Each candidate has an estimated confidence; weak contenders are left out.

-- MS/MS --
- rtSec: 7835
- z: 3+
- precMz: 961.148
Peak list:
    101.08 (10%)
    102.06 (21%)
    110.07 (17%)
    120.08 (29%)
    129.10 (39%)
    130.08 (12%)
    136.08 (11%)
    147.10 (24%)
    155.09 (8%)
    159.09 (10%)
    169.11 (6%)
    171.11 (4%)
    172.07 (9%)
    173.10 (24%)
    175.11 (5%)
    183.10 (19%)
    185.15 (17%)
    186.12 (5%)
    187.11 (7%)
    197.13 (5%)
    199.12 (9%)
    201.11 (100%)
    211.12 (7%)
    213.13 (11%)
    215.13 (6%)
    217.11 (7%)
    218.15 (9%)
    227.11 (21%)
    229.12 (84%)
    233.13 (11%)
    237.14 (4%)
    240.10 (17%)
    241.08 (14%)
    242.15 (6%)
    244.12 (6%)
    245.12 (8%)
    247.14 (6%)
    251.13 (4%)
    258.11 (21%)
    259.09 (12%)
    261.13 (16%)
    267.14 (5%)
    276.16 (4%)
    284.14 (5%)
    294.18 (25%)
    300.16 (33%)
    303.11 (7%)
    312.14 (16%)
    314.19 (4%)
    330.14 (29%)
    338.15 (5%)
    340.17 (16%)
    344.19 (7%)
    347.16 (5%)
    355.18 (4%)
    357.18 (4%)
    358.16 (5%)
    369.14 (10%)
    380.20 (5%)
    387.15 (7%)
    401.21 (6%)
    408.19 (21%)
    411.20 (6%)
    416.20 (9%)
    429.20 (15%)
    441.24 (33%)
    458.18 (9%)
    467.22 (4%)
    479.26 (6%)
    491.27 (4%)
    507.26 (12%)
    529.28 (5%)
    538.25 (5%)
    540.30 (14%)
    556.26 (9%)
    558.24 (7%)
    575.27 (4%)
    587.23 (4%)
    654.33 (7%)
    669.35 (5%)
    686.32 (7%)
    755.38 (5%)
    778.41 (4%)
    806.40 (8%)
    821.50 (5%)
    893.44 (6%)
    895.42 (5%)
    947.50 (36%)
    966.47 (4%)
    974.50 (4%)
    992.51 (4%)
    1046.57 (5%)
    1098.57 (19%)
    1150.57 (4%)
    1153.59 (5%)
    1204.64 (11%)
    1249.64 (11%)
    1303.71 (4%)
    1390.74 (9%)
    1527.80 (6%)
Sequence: VEAEEQPEISELHSVSAVPYFVFFK
Estimated confidence: almost certain
Intensity explained: 33%
Bond coverage: 13 of 24
Protein: Thioredoxin domain-containing protein (KY290_016019, A0ABQ7VUB6)
Position in protein: 60-84
Taxon: Solanum tuberosum
Stretches of unproven order: V1-E2, P7-L12, S16-A17, P19-Y20, F21-F23, F24-K25
Fragment ions: {"imm(H)": 110.07, "imm(F)": 120.08, "imm(Y)": 136.08, "b2": 229.12, "y2": 294.18, "b3": 300.16, "y5 2+": 344.19, "internal-EEQ-H2O": 369.14, "internal-EEQ": 387.15, "internal-PYF": 408.19, "internal-HSVS": 411.20, "b4": 429.20, "internal-SELH": 467.22, "internal-VPYF": 507.26, "internal-PEISE": 556.26, "b5": 558.24, "internal-PYFVF": 654.33, "y7": 947.50, "y8": 1046.57, "y19 2+": 1098.57, "y20-H2O 2+": 1153.59, "y10": 1204.64, "y11": 1303.71, "y12": 1390.74, "y13": 1527.80}

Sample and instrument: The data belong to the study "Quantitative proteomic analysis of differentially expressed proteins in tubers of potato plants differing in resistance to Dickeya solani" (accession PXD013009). Sample from Solanum tuberosum. Sample conditions: material: tuber tissue. The digestion used trypsin. The spectra were recorded on Q Exactive.